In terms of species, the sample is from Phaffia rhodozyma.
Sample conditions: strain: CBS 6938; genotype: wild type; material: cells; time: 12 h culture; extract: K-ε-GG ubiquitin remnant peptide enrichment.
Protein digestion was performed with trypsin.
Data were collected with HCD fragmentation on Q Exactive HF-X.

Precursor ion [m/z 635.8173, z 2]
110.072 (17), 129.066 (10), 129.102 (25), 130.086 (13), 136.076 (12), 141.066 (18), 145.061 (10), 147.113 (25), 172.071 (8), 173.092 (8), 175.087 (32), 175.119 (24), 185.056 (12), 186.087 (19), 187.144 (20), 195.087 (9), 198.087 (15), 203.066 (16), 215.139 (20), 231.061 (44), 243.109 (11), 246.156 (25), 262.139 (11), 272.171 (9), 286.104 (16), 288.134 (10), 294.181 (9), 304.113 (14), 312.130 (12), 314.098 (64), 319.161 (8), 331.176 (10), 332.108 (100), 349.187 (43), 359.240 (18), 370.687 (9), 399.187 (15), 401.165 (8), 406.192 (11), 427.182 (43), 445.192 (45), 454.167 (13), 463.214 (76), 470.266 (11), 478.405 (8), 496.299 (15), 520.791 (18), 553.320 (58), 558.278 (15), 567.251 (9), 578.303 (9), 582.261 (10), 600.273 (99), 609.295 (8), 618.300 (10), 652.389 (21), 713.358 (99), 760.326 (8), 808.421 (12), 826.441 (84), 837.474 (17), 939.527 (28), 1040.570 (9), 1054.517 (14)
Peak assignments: 147.113 = y1 +K; 262.139 = y2 +D; 319.161 = y3 +G; 406.192 = y4 +S; 463.214 = y5 +G; 600.273 = y6 +H; 713.358 = y7 +L; 826.441 = y8 +L; 939.527 = y9 +L; 470.266 = y9 2+; 1040.570 = y10 +T; 520.791 = y10 2+; 578.303 = y11 2+ +D; 231.061 = b2 +DD; 332.108 = b3 +T; 445.192 = b4 +L; 558.278 = b5 +L; 808.421 = b7 +LH; 129.102 = y1-H2O; 130.086 = y1-NH3; 582.261 = y6-H2O; 314.098 = b3-H2O; 427.182 = b4-H2O; 203.066 = a2; 304.113 = a3; 145.061 = internal GS; 187.144 = internal TL-CO; 195.087 = internal HG; 215.139 = internal TL; 110.072 = H immonium
Proposed peptides:
1. DDTLLLHGSGDK	0.99
Modified residues: none
Formula: C53H87N15O21
Error: -0.0 ppm
Share of listed intensity explained: 64%
Backbone bonds with an ion: 11 of 11
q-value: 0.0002
Protein: 60 kDa chaperonin (A0A0F7SNM6)
Protein's organism: Phaffia rhodozyma
Observed mass: 1269.620 Da